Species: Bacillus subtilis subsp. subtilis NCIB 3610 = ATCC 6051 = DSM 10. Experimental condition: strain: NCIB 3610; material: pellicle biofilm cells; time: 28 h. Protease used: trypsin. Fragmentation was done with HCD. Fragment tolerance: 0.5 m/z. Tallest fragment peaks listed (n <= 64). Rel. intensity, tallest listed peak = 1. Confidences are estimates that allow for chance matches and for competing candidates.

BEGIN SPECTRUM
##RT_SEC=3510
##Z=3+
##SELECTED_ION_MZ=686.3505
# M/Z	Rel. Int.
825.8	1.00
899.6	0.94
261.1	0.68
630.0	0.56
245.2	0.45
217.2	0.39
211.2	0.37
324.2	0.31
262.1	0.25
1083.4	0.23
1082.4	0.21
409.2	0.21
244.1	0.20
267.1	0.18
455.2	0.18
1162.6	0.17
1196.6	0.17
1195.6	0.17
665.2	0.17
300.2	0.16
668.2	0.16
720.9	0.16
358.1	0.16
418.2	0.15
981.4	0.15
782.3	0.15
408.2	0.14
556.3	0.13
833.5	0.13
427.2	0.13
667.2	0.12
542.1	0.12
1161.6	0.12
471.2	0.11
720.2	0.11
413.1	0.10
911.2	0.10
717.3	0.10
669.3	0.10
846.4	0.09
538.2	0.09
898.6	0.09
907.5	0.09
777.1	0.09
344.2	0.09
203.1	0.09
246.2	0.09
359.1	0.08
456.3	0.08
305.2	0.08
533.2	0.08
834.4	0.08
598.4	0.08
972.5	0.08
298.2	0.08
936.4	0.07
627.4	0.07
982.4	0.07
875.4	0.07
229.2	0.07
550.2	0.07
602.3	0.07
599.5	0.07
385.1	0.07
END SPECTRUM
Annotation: b2 (261.1) | y2 (262.1) | b3 (408.2) | y3 (409.2) | y4 (538.2) | y9^2+ (542.1) | y10^2+ (598.4) | y5 (667.2) | y13^2+ (777.1) | y6 (782.3) | y14^2+ (825.8) | b15^2+ (898.6) | y16^2+ (972.5) | y8 (981.4) | y8 13C (982.4) | y9 (1082.4) | y10 (1195.6)
Proposed peptide: LM[Oxidation]FPILMLTAKDEEFDK (confidence 85%) or LMFPILM[Oxidation]LTAKDEEFDK (confidence 15%)
Elemental formula: C94H149N19O28S2 | Share of listed intensity explained: 32% | Bonds covered: 12 of 16 | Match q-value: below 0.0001 | Protein match: Alkaline phosphatase synthesis transcriptional regulatory protein PhoP (phoP, P13792) | Location: 73-89